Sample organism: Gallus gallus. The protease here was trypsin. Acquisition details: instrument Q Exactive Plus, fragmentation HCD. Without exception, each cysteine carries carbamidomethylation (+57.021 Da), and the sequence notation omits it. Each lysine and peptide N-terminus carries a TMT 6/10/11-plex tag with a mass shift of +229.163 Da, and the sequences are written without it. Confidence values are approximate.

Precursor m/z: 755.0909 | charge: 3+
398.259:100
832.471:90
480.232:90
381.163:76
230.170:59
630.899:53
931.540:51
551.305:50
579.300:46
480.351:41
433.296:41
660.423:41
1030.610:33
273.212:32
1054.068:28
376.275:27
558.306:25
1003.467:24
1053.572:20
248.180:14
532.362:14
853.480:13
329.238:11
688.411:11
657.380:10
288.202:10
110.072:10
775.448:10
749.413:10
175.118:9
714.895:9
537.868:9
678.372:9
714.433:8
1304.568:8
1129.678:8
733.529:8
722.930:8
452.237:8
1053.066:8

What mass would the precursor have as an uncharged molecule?
In daltons, 2262.251, from (m/z − 1.00728) × 3.

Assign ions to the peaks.
376.275 y1
733.529 y2
480.351 y4^2
537.868 y5^2
630.899 y7^2
688.411 y8^2
853.480 y11^2
329.238 b1
558.306 b3
657.380 b4
1003.467 b7
1304.568 b10
749.413 precursor-17^3
230.170 whole tag

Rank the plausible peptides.
VNDVCAN(+0.98)GEDLIKK
Confidence: 99%

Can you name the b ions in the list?
b1, b3, b4, b7 and b10.

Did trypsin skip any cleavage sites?
Missed after K13; count 1.